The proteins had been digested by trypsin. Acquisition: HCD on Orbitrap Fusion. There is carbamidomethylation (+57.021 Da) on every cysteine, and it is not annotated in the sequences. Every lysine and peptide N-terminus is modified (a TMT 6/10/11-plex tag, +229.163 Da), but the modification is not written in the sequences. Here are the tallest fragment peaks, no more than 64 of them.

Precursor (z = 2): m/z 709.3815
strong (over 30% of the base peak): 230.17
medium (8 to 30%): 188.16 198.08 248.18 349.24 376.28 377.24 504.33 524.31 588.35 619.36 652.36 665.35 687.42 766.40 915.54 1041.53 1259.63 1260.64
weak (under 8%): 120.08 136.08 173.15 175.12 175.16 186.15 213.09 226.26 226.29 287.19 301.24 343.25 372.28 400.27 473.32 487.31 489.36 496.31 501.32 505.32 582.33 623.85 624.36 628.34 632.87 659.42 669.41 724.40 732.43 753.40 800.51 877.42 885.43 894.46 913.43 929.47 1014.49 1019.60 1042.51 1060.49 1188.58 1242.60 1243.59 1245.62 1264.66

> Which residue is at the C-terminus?
The residue is lysine (K).

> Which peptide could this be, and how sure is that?
FFQTCEK [0.99]

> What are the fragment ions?
  376.28 y1
  505.32 y2
  665.35 y3
  766.40 y4
  894.46 y5
  1041.53 y6
  377.24 b1
  524.31 b2
  652.36 b3
  753.40 b4
  913.43 b5
  487.31 y2-H2O
  877.42 y5-NH3
  349.24 a1
  496.31 a2
  120.08 immonium F
  230.17 intact tag

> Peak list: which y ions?
y1, y2, y3, y4, y5 and y6.